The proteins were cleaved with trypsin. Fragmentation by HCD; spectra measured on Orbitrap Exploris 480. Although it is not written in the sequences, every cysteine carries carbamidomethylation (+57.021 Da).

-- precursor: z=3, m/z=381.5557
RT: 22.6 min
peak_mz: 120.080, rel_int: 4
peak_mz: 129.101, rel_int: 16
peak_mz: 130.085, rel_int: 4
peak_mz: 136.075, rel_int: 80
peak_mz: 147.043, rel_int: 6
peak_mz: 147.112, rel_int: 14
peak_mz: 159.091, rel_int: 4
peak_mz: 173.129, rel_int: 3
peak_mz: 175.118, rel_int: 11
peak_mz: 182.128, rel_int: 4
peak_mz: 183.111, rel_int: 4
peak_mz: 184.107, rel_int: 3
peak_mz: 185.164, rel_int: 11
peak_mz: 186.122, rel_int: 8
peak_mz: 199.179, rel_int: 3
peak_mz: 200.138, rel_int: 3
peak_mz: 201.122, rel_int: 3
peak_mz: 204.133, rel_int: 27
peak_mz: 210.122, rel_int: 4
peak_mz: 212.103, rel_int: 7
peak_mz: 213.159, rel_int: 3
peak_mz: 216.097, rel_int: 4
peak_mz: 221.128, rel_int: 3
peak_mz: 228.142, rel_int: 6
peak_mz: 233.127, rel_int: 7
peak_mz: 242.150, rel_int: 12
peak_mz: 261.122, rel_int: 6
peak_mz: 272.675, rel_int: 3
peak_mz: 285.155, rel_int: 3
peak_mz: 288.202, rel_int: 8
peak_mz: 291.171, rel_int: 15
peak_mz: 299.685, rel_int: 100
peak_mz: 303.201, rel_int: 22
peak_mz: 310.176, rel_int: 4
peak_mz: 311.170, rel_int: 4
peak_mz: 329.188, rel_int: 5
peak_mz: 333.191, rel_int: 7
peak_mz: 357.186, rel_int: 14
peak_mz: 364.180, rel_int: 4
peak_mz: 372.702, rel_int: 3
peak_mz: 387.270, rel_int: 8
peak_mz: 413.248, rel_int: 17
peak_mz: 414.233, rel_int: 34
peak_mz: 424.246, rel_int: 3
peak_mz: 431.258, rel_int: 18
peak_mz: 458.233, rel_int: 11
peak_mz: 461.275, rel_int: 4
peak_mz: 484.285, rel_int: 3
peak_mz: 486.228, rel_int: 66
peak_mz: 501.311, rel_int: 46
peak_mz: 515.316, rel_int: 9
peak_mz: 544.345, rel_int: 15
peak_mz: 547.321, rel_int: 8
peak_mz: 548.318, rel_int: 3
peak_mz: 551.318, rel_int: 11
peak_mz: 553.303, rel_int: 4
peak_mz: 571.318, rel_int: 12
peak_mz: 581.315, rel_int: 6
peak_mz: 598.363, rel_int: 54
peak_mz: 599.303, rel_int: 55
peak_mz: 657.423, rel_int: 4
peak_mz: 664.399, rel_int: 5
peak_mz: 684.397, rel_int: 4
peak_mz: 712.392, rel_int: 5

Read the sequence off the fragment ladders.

Precursor m/z = 381.5557, charge = 3+, neutral mass = 1141.645 Da.

y ions read from the C-terminal end; the starting point is water plus a proton (19.018):
y1 147.112: +128.094 = K
y2 204.133: +57.021 = G
y3 303.201: +99.068 = V
y4 431.258: +128.057 = Q
y5 544.345: +113.087 = L/I
y6 657.423: +113.078 = L/I
Last y -> MH+ (whole peptide): 485.23 = a stretch that the mass alone does not identify

From a start of one proton (1.007), the b ions read from the N-terminal end:
b2 228.142: +227.135 = possibly A + R, or L/I + N, or Q + V
b3 357.186: +129.044 = E
b4 486.228: +129.042 = E
b5 599.303: +113.075 = L/I
b6 712.392: +113.089 = L/I

Result: <gap 227.135>EELLQVGK, incomplete where a mass is shown. Each L may be isoleucine.

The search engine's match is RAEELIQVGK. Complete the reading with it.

RA accounts for the 227.135 gap (calc. 227.138).
Total: 1141.646 Da calculated, 1141.645 Da from the precursor.

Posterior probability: 0.99
Fragment ions:
- y1, 147.112
- y2, 204.133
- y3, 303.201
- y4, 431.258
- y5, 544.345
- y5++, 272.675
- y6, 657.423
- b2, 228.142
- b3, 357.186
- b4, 486.228
- b5, 599.303
- b6, 712.392
- y1-H2O, 129.101
- y1-NH3, 130.085
- y2-H2O, 186.122
- y4-H2O, 413.248
- y4-NH3, 414.233
- a3, 329.188
- a4, 458.233
- a5, 571.318
- a6, 684.397
- int(QVG), 285.155